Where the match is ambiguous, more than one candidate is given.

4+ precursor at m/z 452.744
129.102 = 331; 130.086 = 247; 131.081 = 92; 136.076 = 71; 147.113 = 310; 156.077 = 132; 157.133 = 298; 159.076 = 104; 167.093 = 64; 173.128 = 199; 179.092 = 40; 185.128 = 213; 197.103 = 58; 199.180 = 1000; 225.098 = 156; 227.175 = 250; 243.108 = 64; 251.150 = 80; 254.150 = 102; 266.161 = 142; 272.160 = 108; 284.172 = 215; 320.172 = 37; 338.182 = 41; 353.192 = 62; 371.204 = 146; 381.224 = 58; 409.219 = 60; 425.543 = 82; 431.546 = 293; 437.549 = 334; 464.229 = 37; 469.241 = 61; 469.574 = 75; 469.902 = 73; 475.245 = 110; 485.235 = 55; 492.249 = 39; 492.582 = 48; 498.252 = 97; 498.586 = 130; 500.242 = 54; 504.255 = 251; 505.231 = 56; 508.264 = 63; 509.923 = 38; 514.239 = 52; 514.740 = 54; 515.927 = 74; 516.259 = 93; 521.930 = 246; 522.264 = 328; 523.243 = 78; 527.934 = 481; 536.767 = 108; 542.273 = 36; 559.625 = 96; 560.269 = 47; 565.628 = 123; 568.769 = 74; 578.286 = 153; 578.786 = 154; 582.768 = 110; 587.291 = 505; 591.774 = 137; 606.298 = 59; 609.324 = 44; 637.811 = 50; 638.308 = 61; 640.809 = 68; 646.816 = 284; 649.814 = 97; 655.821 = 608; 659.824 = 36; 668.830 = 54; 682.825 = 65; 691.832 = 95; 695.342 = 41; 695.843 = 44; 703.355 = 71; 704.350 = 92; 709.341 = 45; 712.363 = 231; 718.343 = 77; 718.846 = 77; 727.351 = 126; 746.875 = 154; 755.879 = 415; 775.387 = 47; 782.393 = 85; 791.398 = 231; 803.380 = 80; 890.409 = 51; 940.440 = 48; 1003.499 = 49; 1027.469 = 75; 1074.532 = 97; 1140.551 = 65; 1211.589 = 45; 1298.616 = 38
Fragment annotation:
- y1, 147.113
- y2, 284.172
- y3, 371.204
- y4, 508.264
- y9^2, 536.767
- y10^2, 587.291
- y11^2, 655.821
- y11^3, 437.549
- y12^2, 712.363
- y12^3, 475.245
- y13^2, 755.879
- y13^3, 504.255
- y14^2, 791.398
- y14^3, 527.934
- y15^3, 565.628
- b2, 227.175
- y1-18, 129.102
- y1-17, 130.086
- y2-18, 266.161
- y3-18, 353.192
- y10-18^2, 578.286
- y11-18^2, 646.816
- y12-18^2, 703.355
- y13-18^2, 746.875
- y14-18^2, 782.393
- a2, 199.180
- AS-28 internal, 131.081
- LA-28 internal, 157.133
- AS internal, 159.076
- LA internal, 185.128
- HS-28 internal, 197.103
- HS internal, 225.098
- LH internal, 251.150
- LAS-18 internal, 254.150
- LAS internal, 272.160
- SLH-18 internal, 320.172
- SLH internal, 338.182
- ASLH internal, 409.219
- imm. Y, 136.076
- y10-18^2 isotope, 578.786
Peptide call: LLASLHTSRSAYHSHK
Chance of being right: 99%
Mods: none | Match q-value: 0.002 | Precursor neutral mass: 1806.947 Da | Order not shown by the fragments: S8-Y12

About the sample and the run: The proteins had been digested by trypsin. The instrument was Orbitrap Exploris 480, and the fragmentation method was HCD.